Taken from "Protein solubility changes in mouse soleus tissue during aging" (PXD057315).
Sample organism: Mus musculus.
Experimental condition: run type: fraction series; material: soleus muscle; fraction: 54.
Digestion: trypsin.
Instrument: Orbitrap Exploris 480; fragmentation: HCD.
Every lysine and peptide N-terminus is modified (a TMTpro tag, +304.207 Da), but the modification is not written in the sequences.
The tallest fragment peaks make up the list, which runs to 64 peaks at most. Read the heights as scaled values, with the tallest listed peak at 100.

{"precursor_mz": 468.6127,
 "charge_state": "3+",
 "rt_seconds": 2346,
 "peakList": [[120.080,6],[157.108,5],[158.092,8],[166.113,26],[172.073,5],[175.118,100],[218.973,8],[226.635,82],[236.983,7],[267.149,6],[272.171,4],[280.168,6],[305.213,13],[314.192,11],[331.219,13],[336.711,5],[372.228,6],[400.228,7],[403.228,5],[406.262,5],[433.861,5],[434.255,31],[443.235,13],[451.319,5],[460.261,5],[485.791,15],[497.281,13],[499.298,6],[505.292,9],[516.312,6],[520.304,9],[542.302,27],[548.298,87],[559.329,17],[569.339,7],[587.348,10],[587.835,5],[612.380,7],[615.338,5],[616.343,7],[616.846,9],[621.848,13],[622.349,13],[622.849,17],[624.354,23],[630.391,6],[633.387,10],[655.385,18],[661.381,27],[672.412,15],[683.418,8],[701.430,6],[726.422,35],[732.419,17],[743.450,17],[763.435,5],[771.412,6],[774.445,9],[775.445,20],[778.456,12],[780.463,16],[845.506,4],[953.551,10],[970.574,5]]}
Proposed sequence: ENIAIVERR
Chance of being right: 99%
Molecular formula: C54[13C]7H107N17[15N]2O18
Calculated monoisotopic mass: 1402.8217 Da
Matched intensity: 60%
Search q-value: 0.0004
Order not shown by the fragments: none
Interpreted peaks: 175.12 = y1, 331.22 = y2, 166.11 = y2^2, 460.26 = y3, 559.33 = y4, 280.17 = y4^2, 672.41 = y5, 336.71 = y5^2, 743.45 = y6, 372.23 = y6^2, 970.57 = y8, 485.79 = y8^2, 434.26 = b1, 548.30 = b2, 661.38 = b3, 732.42 = b4, 845.51 = b5, 157.11 = y1-H2O, 158.09 = y1-NH3, 314.19 = y2-NH3, 443.24 = y3-NH3, 542.30 = y4-NH3, 655.39 = y5-NH3, 726.42 = y6-NH3, 953.55 = y8-NH3, 406.26 = a1, 520.30 = a2, 633.39 = a3, 305.21 = cleaved tag